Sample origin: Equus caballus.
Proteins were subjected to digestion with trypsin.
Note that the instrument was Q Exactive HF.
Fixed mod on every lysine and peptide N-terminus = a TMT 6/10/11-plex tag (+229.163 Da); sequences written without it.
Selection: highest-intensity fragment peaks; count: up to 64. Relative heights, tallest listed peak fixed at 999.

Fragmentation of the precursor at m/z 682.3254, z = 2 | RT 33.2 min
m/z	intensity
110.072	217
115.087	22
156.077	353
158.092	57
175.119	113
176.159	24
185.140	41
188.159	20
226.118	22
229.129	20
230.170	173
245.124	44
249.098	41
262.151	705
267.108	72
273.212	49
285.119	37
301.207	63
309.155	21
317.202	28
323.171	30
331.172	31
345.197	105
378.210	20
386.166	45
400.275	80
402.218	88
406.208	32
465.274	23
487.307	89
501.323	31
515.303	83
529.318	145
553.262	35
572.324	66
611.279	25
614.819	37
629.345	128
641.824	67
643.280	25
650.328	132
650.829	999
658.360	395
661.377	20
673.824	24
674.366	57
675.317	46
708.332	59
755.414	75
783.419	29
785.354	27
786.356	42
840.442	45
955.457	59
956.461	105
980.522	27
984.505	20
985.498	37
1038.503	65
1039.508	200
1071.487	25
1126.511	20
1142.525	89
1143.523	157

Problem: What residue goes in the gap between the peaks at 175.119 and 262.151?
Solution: The distance between the peaks is 87.032, which fits the residue mass of serine (S), 87.032.

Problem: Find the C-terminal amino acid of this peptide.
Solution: Arginine, i.e. R.

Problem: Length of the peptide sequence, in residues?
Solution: It has 12 residues.

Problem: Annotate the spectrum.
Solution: 175.12 = y1, 262.15 = y2, 345.20 = b1, 402.22 = b2, 515.30 = b3, 572.32 = b4, 629.35 = b5, 783.42 = b7, 840.44 = b8, 158.09 = y1-NH3, 245.12 = y2-NH3, 785.35 = y9-CH4SO, 955.46 = y11-CH4SO, 1038.50 = b10-CH4SO, 317.20 = a1, 487.31 = a3, 650.33 = prec-CH4SO++, 230.17 = whole tag

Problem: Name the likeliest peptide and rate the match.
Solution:
* DGLGGPGGM(+15.99)DSR [secure, 99%]

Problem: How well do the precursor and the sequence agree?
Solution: Calc. m/z 682.3273, error -2.8 ppm.

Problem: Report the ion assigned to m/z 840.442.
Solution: The peak at m/z 840.442 is the ion b8, which here means the first 8 residues (DGLGGPGG), charge 1+.

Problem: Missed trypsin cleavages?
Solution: It has none.